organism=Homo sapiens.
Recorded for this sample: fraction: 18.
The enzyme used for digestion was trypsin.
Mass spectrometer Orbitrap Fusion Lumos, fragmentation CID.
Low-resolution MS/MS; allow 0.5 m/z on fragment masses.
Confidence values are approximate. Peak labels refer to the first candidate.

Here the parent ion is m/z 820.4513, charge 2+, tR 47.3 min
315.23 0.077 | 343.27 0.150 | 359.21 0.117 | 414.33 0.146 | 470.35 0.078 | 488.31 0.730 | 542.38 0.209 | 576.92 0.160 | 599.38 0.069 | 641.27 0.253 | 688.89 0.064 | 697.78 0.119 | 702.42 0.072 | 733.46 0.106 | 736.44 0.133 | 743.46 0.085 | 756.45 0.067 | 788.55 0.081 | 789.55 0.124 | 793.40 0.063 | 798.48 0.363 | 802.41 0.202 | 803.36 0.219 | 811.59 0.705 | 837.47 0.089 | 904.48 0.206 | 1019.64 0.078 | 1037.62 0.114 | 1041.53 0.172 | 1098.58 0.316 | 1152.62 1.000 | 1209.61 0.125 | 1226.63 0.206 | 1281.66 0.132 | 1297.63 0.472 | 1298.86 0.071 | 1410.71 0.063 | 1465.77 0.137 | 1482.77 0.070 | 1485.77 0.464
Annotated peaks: y(3) +LAR = 359.21, y(4) +E = 488.31, y(6) +VD = 702.42, y(7) +T = 803.36, y(8) +T = 904.48, y(9) +H = 1041.53, y(10) +G = 1098.58, y(11) +Q = 1226.63, y(12) +A = 1297.63, b(1) +(+229.16)-L = 343.27, b(2) +A = 414.33, b(3) +Q = 542.38, b(4) +G = 599.38, b(5) +H = 736.44, b(6) +T = 837.47, b(8) +TV = 1037.62, b(9) +D = 1152.62, b(9)²⁺ = 576.92, b(10) +E = 1281.66, b(12) +LA = 1465.77, b(12)²⁺ = 733.46, y(4)-H2O = 470.35, y(11)-NH3 = 1209.61, b(8)-H2O = 1019.64, b(11)-H2O²⁺ = 688.89, a(1) = 315.23, p-H2O²⁺ = 811.59
Candidate sequences:
* (+229.16)-LAQGHTTVDELAR: 99%
Chemical formula: C67[13C]4H119N20[15N]O23
Monoisotopic mass: 1638.8892 Da
Intensity explained: 75%
Backbone bonds with an ion: 11 of 12
Protein: Plectin (PLEC, Q15149)
Protein positions: 2809-2821
Measured neutral mass: 1638.888 Da